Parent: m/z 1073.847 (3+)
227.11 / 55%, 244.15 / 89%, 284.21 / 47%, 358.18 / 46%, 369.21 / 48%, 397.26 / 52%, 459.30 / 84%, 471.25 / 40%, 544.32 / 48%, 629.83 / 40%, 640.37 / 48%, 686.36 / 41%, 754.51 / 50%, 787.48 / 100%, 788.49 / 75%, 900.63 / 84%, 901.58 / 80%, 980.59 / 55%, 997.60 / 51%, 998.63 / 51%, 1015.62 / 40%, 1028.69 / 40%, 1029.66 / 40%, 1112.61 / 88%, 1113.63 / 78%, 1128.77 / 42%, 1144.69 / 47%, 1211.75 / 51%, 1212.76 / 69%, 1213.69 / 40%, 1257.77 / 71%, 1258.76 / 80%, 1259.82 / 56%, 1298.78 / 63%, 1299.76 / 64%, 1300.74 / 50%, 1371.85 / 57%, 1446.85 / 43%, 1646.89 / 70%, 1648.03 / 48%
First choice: KDPEGLFLQDNIVAEFSVDENGHM[Carbamidomethyl]SATAK
Certainty: 0.15
Lower-ranked matches: KDPEGLFLQDNIVAEFSVDENGH[Carbamidomethyl]MSATAK, 0.15
Measured neutral mass: 3218.519 Da
Assigned peaks for the first candidate: 244.15: b2 | 640.37: b6 | 787.48: b7 | 900.63: b8 | 1028.69: b9 | 1257.77: b11

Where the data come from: The protease here was trypsin. The fragments were produced by HCD. Fragments were measured at unit resolution, so match them within 0.5 m/z.